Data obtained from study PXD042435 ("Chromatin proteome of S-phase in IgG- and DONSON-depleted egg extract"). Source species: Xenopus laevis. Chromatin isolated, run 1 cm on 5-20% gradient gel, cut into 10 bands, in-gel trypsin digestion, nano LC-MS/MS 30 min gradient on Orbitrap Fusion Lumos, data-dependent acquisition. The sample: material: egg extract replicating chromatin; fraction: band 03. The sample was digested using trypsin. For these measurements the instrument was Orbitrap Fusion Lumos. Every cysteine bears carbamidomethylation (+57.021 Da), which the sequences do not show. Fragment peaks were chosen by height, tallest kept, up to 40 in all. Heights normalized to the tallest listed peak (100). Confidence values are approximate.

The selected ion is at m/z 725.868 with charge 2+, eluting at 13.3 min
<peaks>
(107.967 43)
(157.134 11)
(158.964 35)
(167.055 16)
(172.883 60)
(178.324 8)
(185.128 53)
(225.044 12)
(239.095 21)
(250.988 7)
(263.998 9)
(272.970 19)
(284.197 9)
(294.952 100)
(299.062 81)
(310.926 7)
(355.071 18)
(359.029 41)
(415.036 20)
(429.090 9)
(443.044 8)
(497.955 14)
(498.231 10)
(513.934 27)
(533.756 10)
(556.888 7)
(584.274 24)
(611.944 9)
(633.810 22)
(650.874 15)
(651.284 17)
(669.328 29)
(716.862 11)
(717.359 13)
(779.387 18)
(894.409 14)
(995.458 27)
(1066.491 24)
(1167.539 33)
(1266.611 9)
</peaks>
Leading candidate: IAVTATDKNTCTR
Estimated probability: 99%
Modified residues: only the fixed ones | Molecular formula: C58H103N19O22S | Theoretical neutral mass: 1449.7246 Da | Matched intensity: 36% | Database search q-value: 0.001 | From protein: Replication timing regulatory factor 1 S homeolog (rif1.S, I6N3H5) | Residues: 109-121 | Protein's organism: Xenopus laevis | Neutral mass: 1449.721 Da | Residues the ladder does not order: N9-R13
Peak identities:
651.28 → y5
779.39 → y6
894.41 → y7
995.46 → y8
498.23 → y8(2+)
1066.49 → y9
533.76 → y9(2+)
1167.54 → y10
584.27 → y10(2+)
1266.61 → y11
633.81 → y11(2+)
669.33 → y12(2+)
185.13 → b2
284.20 → b3
157.13 → a2
716.86 → prec-H2O(2+)
717.36 → prec-NH3(2+)